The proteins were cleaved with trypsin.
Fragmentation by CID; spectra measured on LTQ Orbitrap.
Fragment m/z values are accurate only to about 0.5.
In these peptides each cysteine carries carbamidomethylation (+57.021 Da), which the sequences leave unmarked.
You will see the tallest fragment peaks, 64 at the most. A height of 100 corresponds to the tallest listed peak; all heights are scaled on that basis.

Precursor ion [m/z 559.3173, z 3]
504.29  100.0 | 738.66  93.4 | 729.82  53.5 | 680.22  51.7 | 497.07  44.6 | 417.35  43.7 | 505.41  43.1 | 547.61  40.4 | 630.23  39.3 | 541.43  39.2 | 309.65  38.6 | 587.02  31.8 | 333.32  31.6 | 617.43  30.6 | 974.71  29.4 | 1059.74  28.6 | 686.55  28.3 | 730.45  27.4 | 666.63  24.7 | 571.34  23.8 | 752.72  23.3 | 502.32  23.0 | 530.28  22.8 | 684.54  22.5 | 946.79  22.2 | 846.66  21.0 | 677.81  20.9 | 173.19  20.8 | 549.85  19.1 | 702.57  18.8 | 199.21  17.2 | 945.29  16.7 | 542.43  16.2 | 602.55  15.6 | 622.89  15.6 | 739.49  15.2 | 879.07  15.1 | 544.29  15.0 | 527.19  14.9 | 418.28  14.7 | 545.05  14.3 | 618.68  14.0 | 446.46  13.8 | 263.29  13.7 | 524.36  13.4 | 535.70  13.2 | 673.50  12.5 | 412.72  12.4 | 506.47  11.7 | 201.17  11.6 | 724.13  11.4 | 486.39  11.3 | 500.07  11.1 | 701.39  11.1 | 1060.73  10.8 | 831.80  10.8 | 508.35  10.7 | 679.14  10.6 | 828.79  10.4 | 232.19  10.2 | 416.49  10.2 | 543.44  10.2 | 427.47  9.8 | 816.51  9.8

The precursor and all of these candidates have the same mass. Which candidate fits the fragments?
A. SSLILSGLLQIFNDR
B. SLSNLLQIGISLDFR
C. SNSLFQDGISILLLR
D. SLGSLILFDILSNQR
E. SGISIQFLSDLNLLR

The answer is SLGSLILFDILSNQR, option D. Matched fragment ions of the b and y series: 0 for A, 4 for B, 3 for C, 14 for D and 3 for E.

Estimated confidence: 0.99
Labelled peaks:
y3 417.35
y4 504.29
y5 617.43
y6 730.45
y8++ 497.07
y11++ 666.63
y13++ 738.66
b2 201.17
b6 571.34
b7 684.54
b8++ 416.49
b10 1059.74
b11++ 587.02
b12++ 630.23
a2 173.19
y3 isotope 418.28
y4 isotope 505.41
b10 isotope 1060.73